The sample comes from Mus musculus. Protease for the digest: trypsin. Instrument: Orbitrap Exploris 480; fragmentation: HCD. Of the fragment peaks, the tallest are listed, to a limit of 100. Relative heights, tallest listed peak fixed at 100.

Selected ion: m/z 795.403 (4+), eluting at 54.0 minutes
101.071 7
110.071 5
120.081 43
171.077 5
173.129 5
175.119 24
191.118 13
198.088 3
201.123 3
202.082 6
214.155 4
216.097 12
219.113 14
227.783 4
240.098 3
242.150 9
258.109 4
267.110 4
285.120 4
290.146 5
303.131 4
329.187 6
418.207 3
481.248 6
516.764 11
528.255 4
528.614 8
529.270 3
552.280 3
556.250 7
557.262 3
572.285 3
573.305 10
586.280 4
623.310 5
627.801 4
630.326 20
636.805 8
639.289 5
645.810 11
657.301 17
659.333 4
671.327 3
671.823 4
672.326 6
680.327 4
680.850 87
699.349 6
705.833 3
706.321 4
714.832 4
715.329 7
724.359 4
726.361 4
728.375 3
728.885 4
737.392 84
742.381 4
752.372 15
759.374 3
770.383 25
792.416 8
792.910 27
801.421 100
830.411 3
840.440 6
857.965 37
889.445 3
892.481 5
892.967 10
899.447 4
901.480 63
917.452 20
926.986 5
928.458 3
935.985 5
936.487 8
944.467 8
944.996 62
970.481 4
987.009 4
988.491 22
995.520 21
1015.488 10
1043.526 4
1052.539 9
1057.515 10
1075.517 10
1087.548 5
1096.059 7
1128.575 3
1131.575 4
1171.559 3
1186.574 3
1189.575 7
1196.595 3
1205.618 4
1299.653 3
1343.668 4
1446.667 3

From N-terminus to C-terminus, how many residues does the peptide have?
Residue count: 29.

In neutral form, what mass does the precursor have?
It is 3177.583 Da, since (m/z − 1.00728) × 4 gives that value.

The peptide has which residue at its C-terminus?
Arginine, R.

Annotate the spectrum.
- 175.119: y1 +R
- 418.207: y3 +QD
- 481.248: y8²⁺
- 516.764: y9²⁺ +A
- 573.305: y10²⁺ +I
- 630.326: y11²⁺ +N
- 680.850: y12²⁺ +T
- 737.392: y13²⁺ +I
- 801.421: y14²⁺ +Q
- 857.965: y15²⁺ +L
- 901.480: y16²⁺ +S
- 944.996: y17²⁺ +S
- 995.520: y18²⁺ +T
- 1052.539: y19²⁺ +N
- 1096.059: y20²⁺ +S
- 1131.575: y21²⁺ +A
- 219.113: b2 +FA
- 290.146: b3 +A
- 556.250: b5 +EH
- 657.301: b6 +T
- 770.383: b7 +I
- 917.452: b8 +F
- 988.491: b9 +A
- 1075.517: b10 +S
- 645.810: b12²⁺ +NT
- 759.374: y6-NH3
- 830.411: y7-NH3
- 1015.488: y9-NH3
- 1128.575: y10-NH3
- 1343.668: y12-NH3
- 728.885: y13-NH3²⁺
- 792.416: y14-H2O²⁺
- 792.910: y14-NH3²⁺
- 892.481: y16-H2O²⁺
- 892.967: y16-NH3²⁺
- 935.985: y17-H2O²⁺
- 936.487: y17-NH3²⁺
- 987.009: y18-NH3²⁺
- 1043.526: y19-H2O²⁺
- 1087.548: y20-NH3²⁺
- 1196.595: y22-NH3²⁺
- 639.289: b6-H2O
- 752.372: b7-H2O
- 899.447: b8-H2O
- 970.481: b9-H2O
- 1057.515: b10-H2O
- 1171.559: b11-H2O
- 586.280: b11-H2O²⁺
- 636.805: b12-H2O²⁺
- 680.327: b13-H2O²⁺
- 1446.667: b14-H2O
- 191.118: a2
- 528.255: a5
- 173.129: int(SL-CO)
- 198.088: int(NT-H2O)
- 201.123: int(SL)
- 202.082: int(SN)
- 214.155: int(LQ-CO)
- 216.097: int(NT)
- 242.150: int(LQ)
- 267.110: int(EH)
- 285.120: int(SNT-H2O)
- 303.131: int(SNT)
- 101.071: immonium Q
- 110.071: immonium H
- 120.081: immonium F

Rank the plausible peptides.
FAAEHTIFASNTSSLQITNIANATTRQDR [0.99]